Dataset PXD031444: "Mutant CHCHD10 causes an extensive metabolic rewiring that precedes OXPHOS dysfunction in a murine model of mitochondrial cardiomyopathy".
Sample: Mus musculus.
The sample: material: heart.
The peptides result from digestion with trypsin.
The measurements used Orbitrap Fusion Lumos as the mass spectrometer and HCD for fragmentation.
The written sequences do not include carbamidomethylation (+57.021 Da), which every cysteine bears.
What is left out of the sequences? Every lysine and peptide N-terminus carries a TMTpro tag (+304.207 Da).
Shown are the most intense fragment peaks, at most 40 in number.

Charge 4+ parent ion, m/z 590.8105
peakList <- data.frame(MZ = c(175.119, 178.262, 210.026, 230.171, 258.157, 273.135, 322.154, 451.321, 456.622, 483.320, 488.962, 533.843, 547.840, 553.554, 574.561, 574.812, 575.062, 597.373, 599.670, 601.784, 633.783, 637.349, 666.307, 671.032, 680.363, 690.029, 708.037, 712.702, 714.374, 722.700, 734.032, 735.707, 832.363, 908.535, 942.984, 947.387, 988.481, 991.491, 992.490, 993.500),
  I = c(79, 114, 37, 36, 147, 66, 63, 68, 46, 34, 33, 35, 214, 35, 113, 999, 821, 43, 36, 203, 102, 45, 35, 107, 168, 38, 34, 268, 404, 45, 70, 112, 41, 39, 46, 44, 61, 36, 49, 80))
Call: KVEEVRDAMENEM[Oxidation]R
Assignment confidence: likely
Other candidates: KVEEVRDAM[Oxidation]ENEMR [long shot]
The doubt is over which residue is modified.
Protein's organism: Mus musculus; Measured neutral mass: 2359.213 Da
Annotation for the leading candidate:
parent-CH4SO^4 574.812
parent-CH4SO^4+i 575.062
b4^2 547.840
y10-CH4SO^2 601.784
b12^3 680.363
y2-CH4SO 258.157
y10^2 633.783
y1 175.119
y2 322.154
b11^3 637.349
y8-CH4SO 947.387
b5^2 597.373
y7-CH4SO 832.363
b3^2 483.320
b7^3 488.962